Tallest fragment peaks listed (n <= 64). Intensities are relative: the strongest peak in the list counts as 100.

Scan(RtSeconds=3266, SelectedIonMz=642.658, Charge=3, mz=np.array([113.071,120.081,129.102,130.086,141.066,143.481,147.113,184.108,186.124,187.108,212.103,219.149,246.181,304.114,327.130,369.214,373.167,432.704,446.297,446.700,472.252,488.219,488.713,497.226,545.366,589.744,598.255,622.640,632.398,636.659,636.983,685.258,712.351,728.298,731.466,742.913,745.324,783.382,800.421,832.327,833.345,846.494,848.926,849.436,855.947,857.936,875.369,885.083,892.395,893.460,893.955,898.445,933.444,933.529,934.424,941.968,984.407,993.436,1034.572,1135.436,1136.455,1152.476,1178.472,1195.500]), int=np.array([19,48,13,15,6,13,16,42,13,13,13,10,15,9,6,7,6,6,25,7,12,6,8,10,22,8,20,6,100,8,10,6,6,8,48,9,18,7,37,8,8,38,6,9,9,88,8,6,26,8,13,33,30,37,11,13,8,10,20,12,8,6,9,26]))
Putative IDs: {"(+26)-NADDRFFTSDVSVSLVK": "75%"}
Precursor neutral mass: 1924.952 Da
Interpreted peaks: 113.07 = a1 | 120.08 = imm. F | 129.10 = y1-H2O | 130.09 = y1-NH3 | 141.07 = b1 | 147.11 = y1 | 184.11 = a2 | 187.11 = VS internal | 212.10 = b2 | 246.18 = y2 | 304.11 = TSD internal | 327.13 = b3 | 373.17 = b6(2+) | 446.30 = y4 | 446.70 = b7(2+) | 488.22 = b8-H2O(2+) | 488.71 = b8-NH3(2+) | 497.23 = b8(2+) | 545.37 = y5 | 589.74 = b10-NH3(2+) | 598.26 = b5 | 632.40 = y6 | 636.66 = p-H2O(3+) | 636.98 = p-NH3(3+) | 728.30 = b6-NH3 | 731.47 = y7 | 742.91 = y13(2+) | 745.32 = b6 | 800.42 = y14(2+) | 846.49 = y8 | 848.93 = y15-H2O(2+) | 849.44 = y15-H2O(2+) 13C | 857.94 = y15(2+) | 875.37 = b7-NH3 | 892.40 = b7 | 893.46 = y16(2+) | 893.96 = y16(2+) 13C | 933.53 = y9 | 993.44 = b8 | 1034.57 = y10 | 1178.47 = b10-NH3 | 1195.50 = b10

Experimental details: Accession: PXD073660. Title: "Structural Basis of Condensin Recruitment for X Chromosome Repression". Source species: Caenorhabditis elegans. Recorded for this sample: treatment: BS3 cross-linking; dose: 0.5 mM BS3; extract: in-gel trypsin digest of cross-linked bands. enzyme=trypsin. Instrument used: Orbitrap Ascend.